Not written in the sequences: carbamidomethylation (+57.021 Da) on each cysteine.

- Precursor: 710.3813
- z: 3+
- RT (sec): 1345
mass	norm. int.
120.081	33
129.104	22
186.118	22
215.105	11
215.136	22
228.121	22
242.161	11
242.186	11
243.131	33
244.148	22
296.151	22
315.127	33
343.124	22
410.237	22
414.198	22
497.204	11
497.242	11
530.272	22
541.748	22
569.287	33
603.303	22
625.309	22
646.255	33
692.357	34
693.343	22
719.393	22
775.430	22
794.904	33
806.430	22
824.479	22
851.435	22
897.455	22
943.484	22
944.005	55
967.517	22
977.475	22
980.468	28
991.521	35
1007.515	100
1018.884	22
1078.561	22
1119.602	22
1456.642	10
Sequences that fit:
- LEGKLPEGWKDALPSYTPK | 0.90
Modifications: none
Calculated monoisotopic mass: 2128.1205 Da
Matched intensity: 34%
Marked peaks:
129.104,y1-H2O
215.136,a2
243.131,b2
410.237,b4-H2O
692.357,y6
719.393,b13++
794.904,y14++
806.430,b8-H2O
851.435,y15++
943.484,b17++
944.005,y17++
991.521,y9
1119.602,y10

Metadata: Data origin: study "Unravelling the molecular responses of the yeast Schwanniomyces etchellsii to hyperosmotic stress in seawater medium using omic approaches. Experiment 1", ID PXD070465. The sample: organism: Schwanniomyces etchellsii; strain: CECT 11406; material: yeast cells. The digesting enzyme was trypsin. Note that the instrument was TripleTOF 6600+.